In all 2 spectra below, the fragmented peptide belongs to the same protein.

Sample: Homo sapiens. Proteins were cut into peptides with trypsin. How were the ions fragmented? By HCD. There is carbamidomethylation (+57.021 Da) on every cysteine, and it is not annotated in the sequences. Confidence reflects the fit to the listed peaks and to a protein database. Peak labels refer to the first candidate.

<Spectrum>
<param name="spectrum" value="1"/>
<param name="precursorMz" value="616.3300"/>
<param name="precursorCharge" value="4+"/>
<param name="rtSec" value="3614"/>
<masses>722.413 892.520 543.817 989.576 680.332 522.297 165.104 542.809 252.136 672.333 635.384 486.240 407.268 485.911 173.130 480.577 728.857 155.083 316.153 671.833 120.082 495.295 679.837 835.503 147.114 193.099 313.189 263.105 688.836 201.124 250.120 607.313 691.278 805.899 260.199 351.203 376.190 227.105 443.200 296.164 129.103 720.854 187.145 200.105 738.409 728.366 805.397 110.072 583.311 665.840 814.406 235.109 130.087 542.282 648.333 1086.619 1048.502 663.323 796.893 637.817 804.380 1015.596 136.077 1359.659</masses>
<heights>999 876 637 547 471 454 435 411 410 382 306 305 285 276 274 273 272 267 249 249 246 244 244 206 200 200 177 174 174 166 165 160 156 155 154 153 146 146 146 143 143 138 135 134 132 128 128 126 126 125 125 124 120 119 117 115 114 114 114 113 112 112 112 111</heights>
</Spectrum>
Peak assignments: y1 147.114 | y2 260.199 | y3 407.268 | y4 522.297 | y5 635.384 | y6 722.413 | y7 835.503 | y8 892.520 | y9 989.576 | y9++ 495.295 | y10 1086.619 | y10++ 543.817 | b2 200.105 | b3 313.189 | b12++ 688.836 | b15++ 814.406 | y1-H2O 129.103 | y1-NH3 130.087 | b3-NH3 296.164 | b4-NH3 443.200 | b12-NH3 1359.659 | b12-H2O++ 679.837 | b12-NH3++ 680.332 | b13-H2O++ 728.366 | b13-NH3++ 728.857 | b15-H2O++ 805.397 | b15-NH3++ 805.899 | internal PG 155.083 | internal LS-CO 173.130 | internal LS 201.124 | internal EP 227.105 | internal DF-CO 235.109 | internal PPG 252.136 | internal DF 263.105 | internal SLD 316.153 | internal LDF 376.190 | internal PGLSLD 583.311 | H immonium 110.072 | F immonium 120.082
Candidate: QALM[Oxidation]LLHGHTEEPPGLSLDFLK
Est. probability: 99%

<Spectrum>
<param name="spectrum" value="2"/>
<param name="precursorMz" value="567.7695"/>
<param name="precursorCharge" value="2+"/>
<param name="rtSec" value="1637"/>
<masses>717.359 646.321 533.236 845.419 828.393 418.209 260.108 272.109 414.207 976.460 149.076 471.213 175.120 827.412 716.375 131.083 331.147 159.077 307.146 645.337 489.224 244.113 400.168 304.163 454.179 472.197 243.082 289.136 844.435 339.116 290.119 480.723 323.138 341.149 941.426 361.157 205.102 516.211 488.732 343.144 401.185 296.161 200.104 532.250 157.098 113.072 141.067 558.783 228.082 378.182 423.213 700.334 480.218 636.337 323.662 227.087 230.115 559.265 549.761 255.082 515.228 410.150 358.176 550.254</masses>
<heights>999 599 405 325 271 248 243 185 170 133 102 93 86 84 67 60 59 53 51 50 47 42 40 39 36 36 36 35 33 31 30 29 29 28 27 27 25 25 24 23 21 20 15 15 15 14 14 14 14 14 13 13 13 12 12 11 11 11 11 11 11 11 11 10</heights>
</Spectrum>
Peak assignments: y1 175.120 | y2 304.163 | y3 418.209 | y4 533.236 | y5 646.321 | y5++ 323.662 | y6 717.359 | y7 845.419 | y7++ 423.213 | y8 976.460 | y8++ 488.732 | b2 159.077 | b3 290.119 | y3-NH3 401.185 | y4-H2O 515.228 | y4-NH3 516.211 | y6-NH3 700.334 | y7-H2O 827.412 | y7-NH3 828.393 | y7-H2O++ 414.207 | y8-NH3++ 480.218 | b2-H2O 141.067 | b3-H2O 272.109 | b4-H2O 400.168 | a2 131.083 | internal QA 200.104 | internal MQ 260.108 | internal MQA 331.147 | internal TMQ-H2O 343.144 | internal TMQ 361.157
Candidate: GTMQAIN[Deamidated]NER
Est. probability: 99%

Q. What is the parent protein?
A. 5-hydroxytryptamine receptor 2C (HTR2C, P28335).

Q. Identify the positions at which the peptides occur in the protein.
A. QALMLLHGHTEEPPGLSLDFLK (244-265), GTMQAINNER (298-307).

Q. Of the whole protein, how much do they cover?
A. Sequence coverage is 7% (32 of 458 residues).